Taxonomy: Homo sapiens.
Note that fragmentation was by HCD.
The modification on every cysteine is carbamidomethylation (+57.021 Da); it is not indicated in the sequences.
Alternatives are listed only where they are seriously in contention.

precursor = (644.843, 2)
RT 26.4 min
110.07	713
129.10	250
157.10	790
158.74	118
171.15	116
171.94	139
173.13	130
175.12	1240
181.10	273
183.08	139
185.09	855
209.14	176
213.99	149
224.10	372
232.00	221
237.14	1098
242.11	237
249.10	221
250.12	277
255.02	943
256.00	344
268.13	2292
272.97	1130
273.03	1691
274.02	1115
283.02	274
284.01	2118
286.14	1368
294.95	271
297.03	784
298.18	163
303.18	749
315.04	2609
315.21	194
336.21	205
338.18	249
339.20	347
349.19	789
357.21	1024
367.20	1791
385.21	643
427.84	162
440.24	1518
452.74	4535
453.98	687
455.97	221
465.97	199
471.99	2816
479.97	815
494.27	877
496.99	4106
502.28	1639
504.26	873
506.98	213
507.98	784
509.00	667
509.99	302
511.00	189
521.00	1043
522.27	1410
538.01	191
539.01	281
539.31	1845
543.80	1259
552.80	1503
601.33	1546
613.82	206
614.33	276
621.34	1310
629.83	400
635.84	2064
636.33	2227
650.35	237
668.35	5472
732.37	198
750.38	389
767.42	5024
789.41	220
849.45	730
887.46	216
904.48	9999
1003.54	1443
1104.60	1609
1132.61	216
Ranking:
1. SPTVHVEVHQR | 99%
Share of listed intensity explained: 67%
Bond coverage: 10 of 10
Stretches of unproven order: none
Labelled peaks:
- 175.12: y1
- 303.18: y2
- 440.24: y3
- 539.31: y4
- 668.35: y5
- 767.42: y6
- 904.48: y7
- 452.74: y7++
- 1003.54: y8
- 502.28: y8++
- 1104.60: y9
- 552.80: y9++
- 601.33: y10++
- 185.09: b2
- 286.14: b3
- 385.21: b4
- 522.27: b5
- 621.34: b6
- 750.38: b7
- 849.45: b8
- 887.46: y7-NH3
- 543.80: y9-H2O++
- 268.13: b3-H2O
- 367.20: b4-H2O
- 504.26: b5-H2O
- 732.37: b7-H2O
- 157.10: a2
- 357.21: a4
- 494.27: a5
- 635.84: p-H2O++
- 636.33: p-NH3++
- 209.14: internal VH-CO
- 237.14: internal VH
- 298.18: internal PTV
- 336.21: internal VHV
- 338.18: internal TVH
- 110.07: imm H